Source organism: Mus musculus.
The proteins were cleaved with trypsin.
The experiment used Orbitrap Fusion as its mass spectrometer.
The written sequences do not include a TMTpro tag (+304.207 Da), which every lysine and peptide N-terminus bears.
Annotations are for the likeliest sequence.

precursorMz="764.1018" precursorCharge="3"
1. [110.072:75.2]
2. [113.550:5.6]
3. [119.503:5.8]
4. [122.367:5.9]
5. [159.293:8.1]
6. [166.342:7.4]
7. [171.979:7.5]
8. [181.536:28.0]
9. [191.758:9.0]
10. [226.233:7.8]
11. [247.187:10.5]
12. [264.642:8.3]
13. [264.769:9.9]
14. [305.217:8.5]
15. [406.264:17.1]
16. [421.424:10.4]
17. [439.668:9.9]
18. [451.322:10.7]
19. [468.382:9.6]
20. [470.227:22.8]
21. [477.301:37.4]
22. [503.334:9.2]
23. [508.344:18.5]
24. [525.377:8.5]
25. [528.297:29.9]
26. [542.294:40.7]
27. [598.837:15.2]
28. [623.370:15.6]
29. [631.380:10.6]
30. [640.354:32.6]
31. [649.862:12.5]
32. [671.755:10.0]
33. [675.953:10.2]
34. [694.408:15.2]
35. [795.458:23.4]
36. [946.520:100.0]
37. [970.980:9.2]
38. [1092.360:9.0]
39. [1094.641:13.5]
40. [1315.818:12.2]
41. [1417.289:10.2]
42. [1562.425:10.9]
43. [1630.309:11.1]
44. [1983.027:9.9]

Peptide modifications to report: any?
No reportable modification.

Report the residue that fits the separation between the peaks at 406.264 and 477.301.
With a residue mass of 71.037, alanine (A) matches the gap of 71.037.

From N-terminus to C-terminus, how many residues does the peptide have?
Peptide length = 17 residues.

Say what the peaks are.
451.322 = y1 +K, 508.344 = y2 +G, 623.370 = y3 +D, 694.408 = y4 +A, 795.458 = y5 +T, 1094.641 = y8 +TVV, 406.264 = b1 +T, 477.301 = b2 +A, 631.380 = b4 +PG, 946.520 = b7 +SLD, 542.294 = b8 2+ +H, 598.837 = b9 2+ +I, 640.354 = b10-H2O 2+, 470.227 = PGSLD internal, 110.072 = imm. H, 305.217 = cleaved tag

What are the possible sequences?
TAPGSLDHITVVTADGK - secure

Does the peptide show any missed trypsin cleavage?
Missed cleavages: none.

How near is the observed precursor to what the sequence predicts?
The error is +0.4 ppm, given a calculated m/z of 764.1015.

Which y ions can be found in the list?
y1, y2, y3, y4, y5 and y8.

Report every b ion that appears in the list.
b1, b2, b4, b7, b8 and b9.